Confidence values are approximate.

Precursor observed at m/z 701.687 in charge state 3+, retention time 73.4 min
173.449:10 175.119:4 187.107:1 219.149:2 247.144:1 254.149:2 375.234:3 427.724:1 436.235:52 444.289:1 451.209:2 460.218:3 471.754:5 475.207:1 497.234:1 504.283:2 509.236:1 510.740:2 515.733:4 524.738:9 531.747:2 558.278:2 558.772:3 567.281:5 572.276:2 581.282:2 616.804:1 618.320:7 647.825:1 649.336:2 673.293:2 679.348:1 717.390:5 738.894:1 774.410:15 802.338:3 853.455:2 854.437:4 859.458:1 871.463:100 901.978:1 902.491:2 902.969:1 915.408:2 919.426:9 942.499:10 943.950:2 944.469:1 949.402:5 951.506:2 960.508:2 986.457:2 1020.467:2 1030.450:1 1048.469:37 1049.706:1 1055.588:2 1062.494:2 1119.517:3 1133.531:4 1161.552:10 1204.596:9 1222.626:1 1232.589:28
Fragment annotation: 175.119 (y1 +R), 375.234 (y3 +TV), 618.320 (y5 +NE), 717.390 (y6 +V), 774.410 (y7 +G), 871.463 (y8 +P), 436.235 (y8++), 942.499 (y9 +A), 471.754 (y9++), 1055.588 (y10 +L), 247.144 (b2 +VF), 919.426 (b8), 460.218 (b8++), 1048.469 (b9 +E), 524.738 (b9++), 1161.552 (b10 +L), 581.282 (b10++), 1232.589 (b11 +A), 616.804 (b11++), 853.455 (y8-H2O), 854.437 (y8-NH3), 427.724 (y8-NH3++), 451.209 (b8-H2O++), 1030.450 (b9-H2O), 515.733 (b9-H2O++), 572.276 (b10-H2O++), 219.149 (a2), 1204.596 (a11), 254.149 (internal-PGV), 497.234 (internal-PGVNE)
First choice: VFTRENGDELAPGVNETVR, probability 0.99
Monoisotopic mass: 2102.0392 Da | Stretches of unproven order: V1-F2, T3-D8, N15-E16, T17-V18

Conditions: Sample details: material: cell lysate; treatment: vehicle (DMSO); time: 4 h. The sample was digested using trypsin. Measured on Orbitrap Fusion.